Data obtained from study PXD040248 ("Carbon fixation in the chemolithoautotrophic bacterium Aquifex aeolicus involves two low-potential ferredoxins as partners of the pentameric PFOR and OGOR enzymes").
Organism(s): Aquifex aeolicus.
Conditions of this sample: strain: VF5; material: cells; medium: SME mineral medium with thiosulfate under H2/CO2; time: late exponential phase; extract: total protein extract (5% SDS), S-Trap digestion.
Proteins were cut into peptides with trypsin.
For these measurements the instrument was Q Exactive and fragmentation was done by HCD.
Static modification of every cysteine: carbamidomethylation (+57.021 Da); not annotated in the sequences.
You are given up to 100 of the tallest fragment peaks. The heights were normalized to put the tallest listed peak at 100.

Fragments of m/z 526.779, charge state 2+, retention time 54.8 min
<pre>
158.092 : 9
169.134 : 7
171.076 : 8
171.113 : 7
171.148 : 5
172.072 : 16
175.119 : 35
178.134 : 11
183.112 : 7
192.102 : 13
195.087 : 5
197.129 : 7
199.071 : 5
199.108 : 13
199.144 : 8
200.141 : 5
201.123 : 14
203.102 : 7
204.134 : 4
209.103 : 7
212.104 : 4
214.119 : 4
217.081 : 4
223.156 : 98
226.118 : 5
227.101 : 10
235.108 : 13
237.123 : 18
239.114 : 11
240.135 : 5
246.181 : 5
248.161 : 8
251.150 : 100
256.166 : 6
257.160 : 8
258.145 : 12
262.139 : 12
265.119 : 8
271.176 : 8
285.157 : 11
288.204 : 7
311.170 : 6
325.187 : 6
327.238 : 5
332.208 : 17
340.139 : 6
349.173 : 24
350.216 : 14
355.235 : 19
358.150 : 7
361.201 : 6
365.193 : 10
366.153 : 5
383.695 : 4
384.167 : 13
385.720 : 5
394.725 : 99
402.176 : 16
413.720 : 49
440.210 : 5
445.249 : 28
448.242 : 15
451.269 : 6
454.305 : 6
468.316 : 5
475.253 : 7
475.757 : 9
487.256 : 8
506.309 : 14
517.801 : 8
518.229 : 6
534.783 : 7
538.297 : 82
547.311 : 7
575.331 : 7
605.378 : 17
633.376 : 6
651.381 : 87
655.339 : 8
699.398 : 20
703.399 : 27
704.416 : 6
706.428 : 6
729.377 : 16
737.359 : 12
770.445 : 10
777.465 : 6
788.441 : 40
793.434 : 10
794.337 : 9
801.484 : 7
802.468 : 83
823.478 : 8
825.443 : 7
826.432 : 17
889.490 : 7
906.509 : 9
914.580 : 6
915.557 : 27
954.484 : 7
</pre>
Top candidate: YTHLSYLR
How sure: 99%
PTMs: none | Explained intensity: 31% | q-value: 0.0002 | From protein: Outer membrane protein c (oprC, O66812) | Protein's organism: Aquifex aeolicus | Neutral mass: 1051.543 Da | Peptide ends: one end was not made by the enzyme
Peak annotations:
  158.092 y(1)-NH3
  175.119 y(1)
  237.123 a(2)
  265.119 b(2)
  271.176 y(2)-NH3
  288.204 y(2)
  384.167 b(3)-H2O
  385.720 y(6)-H2O^2+
  394.725 y(6)^2+
  402.176 b(3)
  445.249 y(7)^2+
  451.269 y(3)
  538.297 y(4)
  633.376 y(5)-H2O
  651.381 y(5)
  788.441 y(6)
  889.490 y(7)